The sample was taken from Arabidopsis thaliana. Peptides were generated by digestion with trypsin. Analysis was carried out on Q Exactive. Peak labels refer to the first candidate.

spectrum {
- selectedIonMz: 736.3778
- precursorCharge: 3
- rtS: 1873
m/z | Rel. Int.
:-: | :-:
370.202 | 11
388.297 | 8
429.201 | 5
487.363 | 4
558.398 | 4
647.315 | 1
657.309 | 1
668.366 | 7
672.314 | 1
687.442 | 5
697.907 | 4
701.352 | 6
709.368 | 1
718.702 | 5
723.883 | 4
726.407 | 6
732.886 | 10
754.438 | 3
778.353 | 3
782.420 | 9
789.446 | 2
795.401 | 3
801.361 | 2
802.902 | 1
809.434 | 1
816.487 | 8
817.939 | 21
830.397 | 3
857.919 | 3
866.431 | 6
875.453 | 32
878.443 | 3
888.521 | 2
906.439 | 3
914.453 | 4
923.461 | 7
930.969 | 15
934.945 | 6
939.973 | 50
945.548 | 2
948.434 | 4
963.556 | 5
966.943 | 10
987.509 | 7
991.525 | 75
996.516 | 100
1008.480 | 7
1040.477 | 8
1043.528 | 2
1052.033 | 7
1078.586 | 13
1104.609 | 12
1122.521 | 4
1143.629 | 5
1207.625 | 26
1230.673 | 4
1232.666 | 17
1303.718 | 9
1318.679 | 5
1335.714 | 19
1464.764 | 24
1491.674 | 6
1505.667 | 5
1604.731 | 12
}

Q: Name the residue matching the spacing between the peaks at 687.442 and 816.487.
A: A difference of 129.045 is observed; it matches glutamate (E), residue mass 129.043.

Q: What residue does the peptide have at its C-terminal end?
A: Residue: lysine (K).

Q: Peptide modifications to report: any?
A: Nope.

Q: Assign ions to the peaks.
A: y3 +KLK = 388.297, y4 +V = 487.363, y5 +A = 558.398, y6 +E = 687.442, y7 +E = 816.487, y8 +F = 963.556, y9 +D = 1078.586, y10 +E = 1207.625, y11 +K = 1335.714, y11++ = 668.366, y12 +E = 1464.764, y12++ = 732.886, y13++ +V = 782.420, y14++ +A = 817.939, y15++ +D = 875.453, y16++ +E = 939.973, y17++ +L = 996.516, y8-H2O = 945.548, y12-H2O++ = 723.883, y14-NH3++ = 809.434, y16-H2O++ = 930.969, y17-H2O++ = 987.509, y18-NH3++ = 1052.033, int(LEDA) = 429.201

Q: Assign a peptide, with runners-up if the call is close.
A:
- SQLEDAVEKEDFEEAVKLK (almost certain, 99%)